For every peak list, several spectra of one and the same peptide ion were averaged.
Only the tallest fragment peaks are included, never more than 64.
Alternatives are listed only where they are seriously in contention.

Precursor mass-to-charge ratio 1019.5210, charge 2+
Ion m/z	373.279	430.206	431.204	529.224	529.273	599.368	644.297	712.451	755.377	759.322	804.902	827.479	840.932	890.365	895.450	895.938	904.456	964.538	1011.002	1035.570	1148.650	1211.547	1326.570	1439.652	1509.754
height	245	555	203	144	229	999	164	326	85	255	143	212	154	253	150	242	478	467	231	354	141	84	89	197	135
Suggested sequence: MVQAVDDMLAHDIPELLK [0.99]
Formula: C89H148N22O28S2
Monoisotopic mass: 2037.0275 Da
Explained intensity: 95%
Backbone bonds with an ion: 12 of 17
Stretches of unproven order: M1-V2, Q3-A4, P14-E15, L16-K18
Annotated peaks: {"y3": 373.279, "y5": 599.368, "y6": 712.451, "y7": 827.479, "y8": 964.538, "y9": 1035.570, "y10": 1148.650, "y13": 1509.754, "y13^2": 755.377, "y14^2": 804.902, "y16^2": 904.456, "b4": 430.206, "b5": 529.273, "b6": 644.297, "b7": 759.322, "b8": 890.365, "b11": 1211.547, "b12": 1326.570, "b13": 1439.652, "y16-H2O^2": 895.450, "y16-NH3^2": 895.938, "parent-NH3^2": 1011.002, "b4 isotope": 431.204}

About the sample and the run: Taxonomy: Zea mays. MS2 fragmentation method: CID.